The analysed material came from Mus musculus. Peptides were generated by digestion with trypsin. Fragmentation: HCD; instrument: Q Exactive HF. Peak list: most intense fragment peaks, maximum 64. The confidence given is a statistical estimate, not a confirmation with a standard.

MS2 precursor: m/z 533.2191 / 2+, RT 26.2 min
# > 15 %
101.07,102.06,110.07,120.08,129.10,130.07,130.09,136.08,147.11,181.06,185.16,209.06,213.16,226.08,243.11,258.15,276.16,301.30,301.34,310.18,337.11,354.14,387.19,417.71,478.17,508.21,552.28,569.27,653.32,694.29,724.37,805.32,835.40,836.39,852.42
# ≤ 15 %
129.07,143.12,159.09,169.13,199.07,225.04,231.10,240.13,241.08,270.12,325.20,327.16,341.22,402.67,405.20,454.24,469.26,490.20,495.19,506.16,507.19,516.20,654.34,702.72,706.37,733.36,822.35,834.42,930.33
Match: ENQWCEEK (99%)
Mods: none; Chemical formula: C44H64N12O17S; Precursor mass error: +0.3 ppm; Species: Mus musculus
Marked peaks: 101.07 [Imm-Q]; 102.06 [a1]; 129.10 [y1-H2O]; 130.09 [y1-NH3]; 147.11 [y1]; 159.09 [Imm-W]; 226.08 [b2-H2O]; 258.15 [y2-H2O]; 276.16 [y2]; 354.14 [b3-H2O]; 387.19 [y3-H2O]; 402.67 [y6-H2O++]; 405.20 [y3]; 508.21 [y4]; 694.29 [y5]; 805.32 [y6-NH3]; 822.35 [y6]
Looks chimeric with: VIQATGGGAYK, charge 2, m/z 532.79; its peaks: 213.16 [b2]; 310.18 [y2]; 341.22 [b3]; 552.28 [y6]; 653.32 [y7]; 724.37 [y8]; 852.42 [y9]